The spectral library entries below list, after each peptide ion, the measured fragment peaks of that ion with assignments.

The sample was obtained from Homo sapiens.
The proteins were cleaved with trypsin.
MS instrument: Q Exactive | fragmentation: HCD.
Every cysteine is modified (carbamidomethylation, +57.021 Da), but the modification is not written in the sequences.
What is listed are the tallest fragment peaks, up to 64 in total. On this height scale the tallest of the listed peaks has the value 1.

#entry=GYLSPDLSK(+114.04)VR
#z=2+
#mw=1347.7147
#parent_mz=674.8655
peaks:
> 102.0557 0.041,
> 103.1668 0.040,
> 110.0719 0.136,
> 120.0814 0.477,
> 121.0653 0.078,
> 129.0550 0.077,
> 129.1027 0.182,
> 130.0868 0.091,
> 136.0762 0.266 = Y immonium,
> 143.1184 0.044,
> 147.0654 0.052,
> 147.1132 0.148,
> 157.0976 0.073 = SP-CO internal,
> 165.0760 0.078,
> 171.0766 0.043,
> 173.1289 0.218 = LS-CO internal,
> 175.1194 0.219 = y1,
> 185.0928 0.091 = SP internal,
> 185.1653 0.040,
> 187.1444 0.050,
> 193.0976 0.629 = a2,
> 199.1807 0.086,
> 201.1238 0.398 = LS internal,
> 204.1344 0.052,
> 213.0872 0.154 = PD internal,
> 215.1391 0.042,
> 219.6454 0.113,
> 221.0925 0.787 = b2,
> 227.1756 0.042,
> 228.0977 0.046,
> 232.1400 0.084,
> 233.1653 0.245,
> 234.1449 0.053,
> 261.1604 0.095,
> 274.1875 0.081 = y2,
> 288.9095 0.116,
> 289.1552 0.082,
> 300.1194 0.090 = SPD internal,
> 302.9260 0.123,
> 307.1155 0.044,
> 314.9255 0.044,
> 326.1714 0.044 = PDL internal,
> 332.9360 0.079,
> 334.1765 0.305 = b3,
> 351.2026 0.046,
> 403.1972 0.043 = b4-H2O,
> 421.2092 0.098 = b4,
> 450.9893 0.040,
> 452.9940 0.385,
> 455.7581 0.048 = y7-H2O++,
> 464.7657 0.454 = y7++,
> 495.0040 0.061,
> 508.2826 0.127 = y8++,
> 516.3271 0.059 = y3,
> 555.8210 0.040 = y9-H2O++,
> 563.3032 0.043,
> 603.3589 0.316 = y4,
> 716.4433 0.398 = y5,
> 733.4123 0.040,
> 800.4507 0.041,
> 831.4700 0.172 = y6,
> 928.5239 1.000 = y7,
> 1015.5557 0.439 = y8,
> 1128.6384 0.074 = y9
Certainty: high